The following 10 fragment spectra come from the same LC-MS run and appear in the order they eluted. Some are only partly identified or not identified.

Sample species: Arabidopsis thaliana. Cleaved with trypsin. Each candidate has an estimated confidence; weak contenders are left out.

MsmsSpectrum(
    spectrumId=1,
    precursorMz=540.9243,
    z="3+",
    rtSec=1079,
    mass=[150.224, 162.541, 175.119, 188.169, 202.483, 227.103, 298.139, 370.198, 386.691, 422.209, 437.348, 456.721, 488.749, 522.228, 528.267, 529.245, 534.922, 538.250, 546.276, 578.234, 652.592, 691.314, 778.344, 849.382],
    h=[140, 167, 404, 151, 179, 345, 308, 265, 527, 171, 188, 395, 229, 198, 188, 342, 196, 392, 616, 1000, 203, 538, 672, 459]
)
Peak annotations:
175.119 → y1 +R
578.234 → y4 +C[Carbamidomethyl]QD
691.314 → y5 +L
778.344 → y6 +S
849.382 → y7 +A
538.250 → y9++ +PE
546.276 → b5
386.691 → b7++ +PE
422.209 → b8++ +A
529.245 → y9-H2O++
370.198 → b3-H2O
528.267 → b5-H2O
456.721 → b9-H2O++
534.922 → parent-H2O+++
227.103 → internal PE
298.139 → internal APE
Hits:
1. HIHSAPEASLC[Carbamidomethyl]QDR (confidence 0.90)
Modifications: carbamidomethylation on C11
Elemental formula: C66H105N23O23S

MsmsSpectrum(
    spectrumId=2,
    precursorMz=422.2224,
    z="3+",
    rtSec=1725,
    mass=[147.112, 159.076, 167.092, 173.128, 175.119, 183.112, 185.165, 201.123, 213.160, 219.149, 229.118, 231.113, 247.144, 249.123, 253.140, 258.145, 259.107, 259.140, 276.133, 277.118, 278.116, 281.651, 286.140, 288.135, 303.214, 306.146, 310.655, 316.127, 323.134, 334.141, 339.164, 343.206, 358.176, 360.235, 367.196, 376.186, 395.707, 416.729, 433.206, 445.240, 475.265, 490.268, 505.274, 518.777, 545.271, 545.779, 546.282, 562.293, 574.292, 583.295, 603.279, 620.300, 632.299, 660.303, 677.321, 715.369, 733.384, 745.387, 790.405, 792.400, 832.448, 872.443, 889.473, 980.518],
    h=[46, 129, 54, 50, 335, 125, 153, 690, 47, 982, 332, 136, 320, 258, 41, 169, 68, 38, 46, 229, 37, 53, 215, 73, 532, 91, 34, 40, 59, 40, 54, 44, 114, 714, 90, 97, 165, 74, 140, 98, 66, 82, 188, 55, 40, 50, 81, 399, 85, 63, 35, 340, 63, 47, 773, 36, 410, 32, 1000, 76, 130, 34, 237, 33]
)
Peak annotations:
175.119 → y1 +R
360.235 → y2 +K[Carbamidomethyl]
475.265 → y3 +D
562.293 → y4 +S
281.651 → y4++
677.321 → y5 +D
339.164 → y5++
395.707 → y6++ +L
889.473 → y7 +V
445.240 → y7++
518.777 → y8++ +F
583.295 → y9++ +E
229.118 → b2 +VE
376.186 → b3 +F
790.405 → b7
545.779 → b9++ +DK[Carbamidomethyl]
343.206 → y2-NH3
545.271 → y4-NH3
872.443 → y7-NH3
574.292 → y9-H2O++
358.176 → b3-H2O
201.123 → a2
185.165 → internal VL-CO
213.160 → internal VL
219.149 → internal FV-CO
247.144 → internal FV
249.123 → internal EF-CO
259.107 → internal EF-H2O
277.118 → internal EF
Hits:
1. VEFVLDSDK[Carbamidomethyl]R (confidence 0.60)
2. VEFVLDSD[Carbamidomethyl]KR (confidence 0.15)

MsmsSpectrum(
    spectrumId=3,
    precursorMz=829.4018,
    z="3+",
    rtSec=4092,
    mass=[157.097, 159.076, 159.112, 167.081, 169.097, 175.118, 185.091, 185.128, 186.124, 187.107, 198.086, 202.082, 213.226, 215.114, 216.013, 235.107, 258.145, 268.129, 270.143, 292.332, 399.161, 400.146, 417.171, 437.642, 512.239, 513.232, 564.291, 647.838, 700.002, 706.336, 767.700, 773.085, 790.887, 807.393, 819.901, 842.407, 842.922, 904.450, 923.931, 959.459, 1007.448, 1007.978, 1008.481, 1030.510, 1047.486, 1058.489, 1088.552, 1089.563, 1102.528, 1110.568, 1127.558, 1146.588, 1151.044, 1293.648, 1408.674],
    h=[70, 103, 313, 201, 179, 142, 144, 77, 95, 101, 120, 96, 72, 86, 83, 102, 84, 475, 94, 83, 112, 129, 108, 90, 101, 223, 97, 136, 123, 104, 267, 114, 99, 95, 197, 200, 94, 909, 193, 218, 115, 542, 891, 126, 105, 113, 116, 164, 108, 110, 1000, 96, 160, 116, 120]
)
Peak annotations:
175.118 → y1 +R
807.393 → y7
904.450 → y8 +P
1089.563 → y10 +GK
1146.588 → y11 +G
1293.648 → y12 +F
1408.674 → y13 +D
842.407 → y16++ +STS
923.931 → y17++ +Y
959.459 → y18++ +A
1007.978 → y19++ +P
1058.489 → y20++ +T
187.107 → b2 +SV
169.097 → b2-H2O
159.112 → a2
270.143 → internal TPA
1008.481 → y19++ M+1
Hits:
1. SVPSTPAYSTSDFGGKPFASETPR (confidence 0.99)
Modifications: none
Elemental formula: C110H164N28O38

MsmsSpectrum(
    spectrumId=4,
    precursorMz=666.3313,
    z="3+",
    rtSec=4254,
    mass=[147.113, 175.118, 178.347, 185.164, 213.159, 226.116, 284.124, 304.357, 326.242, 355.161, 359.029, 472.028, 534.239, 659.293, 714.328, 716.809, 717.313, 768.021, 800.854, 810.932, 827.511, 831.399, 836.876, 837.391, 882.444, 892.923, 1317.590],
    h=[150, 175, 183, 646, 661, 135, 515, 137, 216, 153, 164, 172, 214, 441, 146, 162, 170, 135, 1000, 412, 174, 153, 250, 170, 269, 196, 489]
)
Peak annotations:
147.113 → y1 +K
1317.590 → y10
659.293 → y10++
716.809 → y11++ +D
800.854 → y13++ +PA
892.923 → y15++ +LA
213.159 → b2 +VI
326.242 → b3 +L
185.164 → a2
284.124 → internal PAD
355.161 → internal APAD
717.313 → y11++ M+1
Hits:
1. VILAPADPSDEAQH[Carbamidomethyl]WYK (confidence 0.30)
2. VILAPADPSDE[Carbamidomethyl]AQHWYK (confidence 0.05)

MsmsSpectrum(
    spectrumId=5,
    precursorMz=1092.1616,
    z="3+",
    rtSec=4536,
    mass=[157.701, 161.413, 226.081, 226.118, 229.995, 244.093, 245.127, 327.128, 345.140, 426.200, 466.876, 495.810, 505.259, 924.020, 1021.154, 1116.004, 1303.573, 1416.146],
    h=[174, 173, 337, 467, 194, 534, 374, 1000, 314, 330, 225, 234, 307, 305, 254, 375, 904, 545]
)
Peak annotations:
505.259 → y5
1116.004 → y22++
1303.573 → y25++ +PFM
1416.146 → y27++ +PQ
244.093 → b2 +NE
345.140 → b3 +T
226.081 → b2-H2O
327.128 → b3-H2O
426.200 → b4-H2O
226.118 → internal PQ
245.127 → internal PF
Hits:
1. NETVPQPFMPDQTGSASANMRPPNSN[Deamidated]GSDVK (confidence 0.50)

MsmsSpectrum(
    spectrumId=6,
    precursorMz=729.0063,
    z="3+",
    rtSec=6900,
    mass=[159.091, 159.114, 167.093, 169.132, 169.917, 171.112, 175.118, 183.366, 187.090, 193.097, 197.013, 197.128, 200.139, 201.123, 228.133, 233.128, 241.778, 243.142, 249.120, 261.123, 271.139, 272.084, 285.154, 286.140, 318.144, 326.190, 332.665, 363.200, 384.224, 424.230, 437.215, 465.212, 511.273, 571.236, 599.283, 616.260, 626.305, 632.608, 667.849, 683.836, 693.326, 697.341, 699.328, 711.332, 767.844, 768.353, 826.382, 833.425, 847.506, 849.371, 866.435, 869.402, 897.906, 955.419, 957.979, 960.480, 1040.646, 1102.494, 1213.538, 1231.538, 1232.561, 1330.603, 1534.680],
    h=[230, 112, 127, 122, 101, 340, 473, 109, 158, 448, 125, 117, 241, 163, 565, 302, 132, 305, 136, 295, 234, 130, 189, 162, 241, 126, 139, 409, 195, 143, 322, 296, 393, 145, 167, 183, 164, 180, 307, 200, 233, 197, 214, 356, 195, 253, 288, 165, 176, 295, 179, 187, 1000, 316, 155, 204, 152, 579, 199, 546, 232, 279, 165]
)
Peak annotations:
175.118 → y1 +R
511.273 → y4 +AAH[Carbamidomethyl]
626.305 → y5 +D
697.341 → y6 +A
826.382 → y7 +E
955.419 → y8 +E
1102.494 → y9 +F
1231.538 → y10 +E
616.260 → y10++
1330.603 → y11 +V
1534.680 → y13 +GF
767.844 → y13++
849.371 → y14++ +Y
897.906 → y15++ +P
171.112 → b2 +GL
228.133 → b3 +G
1213.538 → y10-H2O
200.139 → a3
233.128 → internal YP-CO
261.123 → internal YP
318.144 → internal GYP
465.212 → internal PYGF
693.326 → internal PYGFVE
768.353 → y13++ M+1
Hits:
1. GLGYPYGFVEFEEADAAH[Carbamidomethyl]R (confidence 0.70)

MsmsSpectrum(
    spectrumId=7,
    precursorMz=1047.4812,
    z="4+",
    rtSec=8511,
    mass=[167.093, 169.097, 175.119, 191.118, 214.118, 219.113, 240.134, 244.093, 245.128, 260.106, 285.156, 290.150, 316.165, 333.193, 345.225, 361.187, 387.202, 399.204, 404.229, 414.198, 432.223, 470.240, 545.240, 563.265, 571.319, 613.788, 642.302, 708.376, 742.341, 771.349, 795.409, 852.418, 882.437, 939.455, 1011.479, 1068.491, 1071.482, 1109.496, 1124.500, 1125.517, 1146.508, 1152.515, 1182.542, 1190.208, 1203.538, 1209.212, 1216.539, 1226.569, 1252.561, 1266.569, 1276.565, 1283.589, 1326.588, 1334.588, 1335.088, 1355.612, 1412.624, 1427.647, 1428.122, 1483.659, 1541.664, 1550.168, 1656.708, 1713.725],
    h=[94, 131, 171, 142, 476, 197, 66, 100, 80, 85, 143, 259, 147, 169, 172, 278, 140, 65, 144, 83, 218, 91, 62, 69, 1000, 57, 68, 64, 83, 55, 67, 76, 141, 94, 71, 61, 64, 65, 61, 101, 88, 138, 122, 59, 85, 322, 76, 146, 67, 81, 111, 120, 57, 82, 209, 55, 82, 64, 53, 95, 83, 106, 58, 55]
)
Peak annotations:
175.119 → y1 +R
345.225 → y3 +GI
571.319 → y5 +PE
708.376 → y6 +H
795.409 → y7 +S
882.437 → y8 +S
1182.542 → y10 +NE[Carbamidomethyl]
1283.589 → y11 +T
642.302 → y11++
1412.624 → y12 +E
1483.659 → y13 +A
742.341 → y13++
1713.725 → y15 +DD
1216.539 → y22++
1334.588 → y24++ +HV
1427.647 → y26++ +SV
1109.496 → y30+++
1252.561 → y34+++
214.118 → b3 +AAA
361.187 → b4 +F
432.223 → b5 +A
563.265 → b6 +M
1266.569 → y11-NH3
333.193 → a4
404.229 → a5
191.118 → internal AF-CO
219.113 → internal AF
244.093 → internal QD
260.106 → internal AMG
285.156 → internal VNA
290.150 → internal AAF
414.198 → internal GLQD
1335.088 → y24++ M+1
Hits:
1. AAAFAMGLQDIDESVHVNAFSDALDDAETNE[Carbamidomethyl]SSHPEGIR (confidence 0.25)
2. AAAFAMGLQDIDESVH[Carbamidomethyl]VNAFSDALDDAETNESSHPEGIR (confidence 0.10)
3. AAAFAMGLQDIDESVHVNAFSDALDDAE[Carbamidomethyl]TNESSHPEGIR (confidence 0.05)
4. AAAFAMGLQDIDESVHVNAFSD[Carbamidomethyl]ALDDAETNESSHPEGIR (confidence 0.05)

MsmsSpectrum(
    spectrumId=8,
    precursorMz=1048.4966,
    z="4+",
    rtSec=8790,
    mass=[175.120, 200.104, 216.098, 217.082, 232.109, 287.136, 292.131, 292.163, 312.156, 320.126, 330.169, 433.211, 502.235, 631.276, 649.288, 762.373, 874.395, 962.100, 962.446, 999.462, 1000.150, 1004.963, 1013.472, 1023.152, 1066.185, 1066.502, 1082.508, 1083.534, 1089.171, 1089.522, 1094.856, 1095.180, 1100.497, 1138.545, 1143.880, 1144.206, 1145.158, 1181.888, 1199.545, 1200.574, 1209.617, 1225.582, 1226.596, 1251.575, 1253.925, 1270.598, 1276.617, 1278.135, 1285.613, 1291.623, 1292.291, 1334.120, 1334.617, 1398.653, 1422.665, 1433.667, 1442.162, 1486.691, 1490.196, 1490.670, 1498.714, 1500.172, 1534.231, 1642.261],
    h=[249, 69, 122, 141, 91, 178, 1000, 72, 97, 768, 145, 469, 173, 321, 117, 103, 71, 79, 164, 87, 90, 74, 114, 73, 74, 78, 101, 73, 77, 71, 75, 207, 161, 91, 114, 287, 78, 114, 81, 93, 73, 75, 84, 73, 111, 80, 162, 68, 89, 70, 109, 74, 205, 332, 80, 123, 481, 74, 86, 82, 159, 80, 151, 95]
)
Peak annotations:
175.120 → y1 +R
1013.472 → y8
1100.497 → y9 +S
1199.545 → y10 +V
1270.598 → y11 +A
1398.653 → y13 +GA
874.395 → y16++ +PHD
1082.508 → y19++ +RPY
1276.617 → y23++
1334.120 → y24++ +D
1442.162 → y26++ +SE
1498.714 → y27++ +I
999.462 → y27+++
1534.231 → y28++ +A
1023.152 → y28+++
1094.856 → y30+++ +SQ
1143.880 → y31+++ +F
320.126 → b2 +[Carbamidomethyl]-DF
433.211 → b3 +L
649.288 → b5 +SE
762.373 → b6 +I
1433.667 → y26-NH3++
1490.196 → y27-NH3++
502.235 → b4-H2O
631.276 → b5-H2O
1291.623 → b11-NH3
1083.534 → b19-H2O++
292.131 → a2
200.104 → internal QA
216.098 → internal SQ
217.082 → internal SE
287.136 → internal SQA
312.156 → internal LSE-H2O
330.169 → internal LSE
1144.206 → y31+++ M+1
1334.617 → y24++ M+1
Hits:
1. [Carbamidomethyl]-DFLSEIFSQAISEDTSTVRPYPHDGAAVSMNVQNHDR (confidence 0.70)

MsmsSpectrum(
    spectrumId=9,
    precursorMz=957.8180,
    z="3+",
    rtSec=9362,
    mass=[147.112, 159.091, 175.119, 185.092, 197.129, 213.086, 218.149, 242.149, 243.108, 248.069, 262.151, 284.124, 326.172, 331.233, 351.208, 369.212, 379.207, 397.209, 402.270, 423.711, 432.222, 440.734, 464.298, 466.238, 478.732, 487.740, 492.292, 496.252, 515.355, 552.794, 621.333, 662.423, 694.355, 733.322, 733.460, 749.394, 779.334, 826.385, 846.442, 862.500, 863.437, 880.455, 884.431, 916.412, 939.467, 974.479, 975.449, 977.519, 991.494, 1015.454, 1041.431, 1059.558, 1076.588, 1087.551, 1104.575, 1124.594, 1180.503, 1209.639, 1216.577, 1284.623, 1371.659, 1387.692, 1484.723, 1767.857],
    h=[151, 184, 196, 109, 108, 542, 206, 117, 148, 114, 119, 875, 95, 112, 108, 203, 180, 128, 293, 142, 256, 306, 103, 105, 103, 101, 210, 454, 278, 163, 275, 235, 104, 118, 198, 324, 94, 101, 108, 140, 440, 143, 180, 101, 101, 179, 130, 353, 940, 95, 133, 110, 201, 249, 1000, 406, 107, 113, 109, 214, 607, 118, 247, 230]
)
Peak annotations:
147.112 → y1 +K
218.149 → y2 +A
331.233 → y3 +L
402.270 → y4 +A
515.355 → y5 +L
662.423 → y6 +F
733.460 → y7 +A
862.500 → y8 +E
977.519 → y9 +D
1124.594 → y10 +F
1284.623 → y11 +C[Carbamidomethyl]
1371.659 → y12 +S
1767.857 → y16
884.431 → y16++
242.149 → b3 +GLA
379.207 → b4 +H
492.292 → b5 +L
621.333 → b6 +E
749.394 → b7 +Q
863.437 → b8 +N
432.222 → b8++
991.494 → b9 +Q
496.252 → b9++
1104.575 → b10 +L
552.794 → b10++
1387.692 → b13 +PDA
694.355 → b13++
423.711 → b8-NH3++
487.740 → b9-NH3++
1087.551 → b10-NH3
464.298 → a5
1076.588 → a10
185.092 → internal PD-CO
213.086 → internal PD
243.108 → internal QN
248.069 → internal SC[Carbamidomethyl]
284.124 → internal PDA
326.172 → internal LPD
397.209 → internal LPDA
Hits:
1. GLAHLEQNQLPDALSC[Carbamidomethyl]FDEAFLALAK (confidence 0.99)
Modifications: carbamidomethylation on C16
Elemental formula: C128H199N33O40S

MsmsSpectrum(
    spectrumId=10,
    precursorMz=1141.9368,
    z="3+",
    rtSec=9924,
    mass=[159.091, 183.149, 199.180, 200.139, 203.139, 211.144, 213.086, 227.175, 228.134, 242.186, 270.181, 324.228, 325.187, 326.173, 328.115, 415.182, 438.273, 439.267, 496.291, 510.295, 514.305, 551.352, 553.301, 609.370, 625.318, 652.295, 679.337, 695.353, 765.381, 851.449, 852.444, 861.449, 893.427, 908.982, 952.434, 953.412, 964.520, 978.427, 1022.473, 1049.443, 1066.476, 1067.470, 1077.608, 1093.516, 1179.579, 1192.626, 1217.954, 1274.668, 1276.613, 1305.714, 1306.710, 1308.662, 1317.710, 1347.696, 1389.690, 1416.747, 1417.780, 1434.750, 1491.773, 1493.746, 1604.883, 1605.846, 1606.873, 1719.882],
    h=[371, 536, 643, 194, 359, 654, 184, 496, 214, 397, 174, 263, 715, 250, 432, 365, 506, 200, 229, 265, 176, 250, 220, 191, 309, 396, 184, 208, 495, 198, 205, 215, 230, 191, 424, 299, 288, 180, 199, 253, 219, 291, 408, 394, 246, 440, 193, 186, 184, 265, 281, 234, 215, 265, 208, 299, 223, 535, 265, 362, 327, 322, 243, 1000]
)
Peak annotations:
203.139 → y2 +IA
227.175 → b2 +LI
514.305 → b4 +WT
964.520 → b8
1077.608 → b9 +I
1192.626 → b10 +D
1305.714 → b11 +L
1434.750 → b12 +E
1491.773 → b13 +G
1604.883 → b14 +L
1719.882 → b15 +D
908.982 → b16++ +P
496.291 → b4-H2O
609.370 → b5-H2O
1416.747 → b12-H2O
851.449 → b15-H2O++
199.180 → a2
324.228 → internal PLL
325.187 → internal PLN
328.115 → internal DDP
415.182 → internal DLEG
438.273 → internal PLNI
551.352 → internal PLNII
625.318 → internal PLLADD
652.295 → internal PDDPLN
159.091 → immonium W
1306.710 → b11 M+1
Hits:
1. LIWTIAEHIDLEGLDPLLADDPDDPLNIIIA (confidence 0.90)
Modifications: none
Elemental formula: C157H247N35O50